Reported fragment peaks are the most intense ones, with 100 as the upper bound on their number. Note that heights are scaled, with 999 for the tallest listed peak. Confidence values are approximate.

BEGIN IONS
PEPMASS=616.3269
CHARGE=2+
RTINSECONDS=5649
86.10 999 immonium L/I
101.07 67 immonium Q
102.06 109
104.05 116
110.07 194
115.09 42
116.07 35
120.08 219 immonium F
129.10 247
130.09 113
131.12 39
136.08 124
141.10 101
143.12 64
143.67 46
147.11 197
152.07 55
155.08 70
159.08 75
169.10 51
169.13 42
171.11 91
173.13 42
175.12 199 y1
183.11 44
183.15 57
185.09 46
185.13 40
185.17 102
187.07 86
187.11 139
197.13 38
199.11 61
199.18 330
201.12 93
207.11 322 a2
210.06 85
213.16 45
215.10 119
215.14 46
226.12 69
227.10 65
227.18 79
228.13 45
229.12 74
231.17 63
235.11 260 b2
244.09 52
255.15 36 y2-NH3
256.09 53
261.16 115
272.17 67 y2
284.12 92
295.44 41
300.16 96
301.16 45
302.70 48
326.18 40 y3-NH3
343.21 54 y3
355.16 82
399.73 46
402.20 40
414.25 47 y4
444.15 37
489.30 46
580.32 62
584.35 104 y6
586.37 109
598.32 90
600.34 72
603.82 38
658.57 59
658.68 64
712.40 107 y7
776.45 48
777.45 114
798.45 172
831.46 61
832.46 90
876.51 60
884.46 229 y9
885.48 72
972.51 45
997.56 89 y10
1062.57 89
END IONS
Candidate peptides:
1) SFLGDQGLAAPR (99%)
Modifications: none; Formula: C54H86N16O17; Calculated mass: 1230.6357 Da; Error: +2.9 ppm; Matched intensity: 34%; Bond coverage: 8 of 11; Source protein: Serine/threonine-protein kinase RIO3 (riok-3, P34649); Position in protein: 339-350; Taxon: Caenorhabditis elegans; Precursor neutral mass: 1230.639 Da; Residues the ladder does not order: S1-F2, G4-D5, G7-L8

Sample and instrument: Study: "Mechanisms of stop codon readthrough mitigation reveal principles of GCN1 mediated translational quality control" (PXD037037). Species listed for the study: Caenorhabditis elegans and Homo sapiens. Proteins were proteolysed with trypsin. Peptides were fragmented with HCD and the spectra were recorded on Q Exactive HF.